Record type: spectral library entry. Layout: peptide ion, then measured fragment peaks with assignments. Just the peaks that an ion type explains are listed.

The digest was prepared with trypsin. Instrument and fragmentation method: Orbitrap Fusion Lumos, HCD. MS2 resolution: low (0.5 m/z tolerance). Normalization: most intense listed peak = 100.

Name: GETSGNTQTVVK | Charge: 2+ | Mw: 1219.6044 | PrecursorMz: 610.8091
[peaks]
159.06:36 (a2)
187.03:52 (b2)
228.20:12 (y2-H2O)
246.20:28 (y2)
260.22:24 (a3)
270.10:13 (b3-H2O)
288.11:19 (b3)
345.34:13 (y3)
357.16:14 (b4-H2O)
358.21:4 (b4-H2O M+1)
429.29:5 (y4-NH3)
446.31:26 (y4)
528.31:7 (b6-H2O)
557.36:8 (y5-NH3)
574.45:16 (y5)
601.88:21 (precursor-H2O^2)
657.50:5 (y6-H2O)
675.43:36 (y6)
676.45:15 (y6 M+1)
771.41:5 (y7-H2O)
789.48:32 (y7)
790.47:15 (y7 M+1)
828.49:6 (y8-H2O)
829.48:12 (y8-NH3)
830.42:6 (y8-NH3 M+1)
846.56:100 (y8)
847.53:41 (y8 M+1)
916.52:13 (y9-NH3)
933.52:81 (y9)
934.51:44 (y9 M+1)
1016.56:6 (y10-H2O)
1034.61:49 (y10)
1035.54:21 (y10 M+1)
Posterior probability: 0.99

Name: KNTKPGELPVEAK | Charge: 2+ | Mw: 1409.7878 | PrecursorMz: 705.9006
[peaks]
218.23:14 (y2)
226.16:8 (b2-NH3)
243.14:8 (b2)
326.21:12 (b3-H2O)
344.16:10 (b3)
347.19:10 (y3)
428.28:6 (y4-H2O)
454.30:6 (b4-H2O)
455.31:6 (b4-NH3)
472.34:15 (b4)
473.30:4 (b4 M+1)
543.35:26 (y5)
544.33:7 (y5 M+1)
656.45:10 (y6)
697.08:23 (precursor-H2O^2)
755.44:4 (b7)
842.49:4 (y8)
851.45:3 (b8-NH3)
868.62:12 (b8)
869.47:5 (b8 M+1)
921.51:4 (y9-H2O)
939.58:100 (y9)
940.57:37 (y9 M+1)
1064.61:5 (b10)
1067.55:9 (y10)
1068.59:4 (y10 M+1)
1168.66:10 (y11)
1169.66:4 (y11 M+1)
1193.68:15 (b11)
1194.62:6 (b11 M+1)
1265.73:7 (y12-NH3)
1282.80:7 (y12)
Posterior probability: 0.99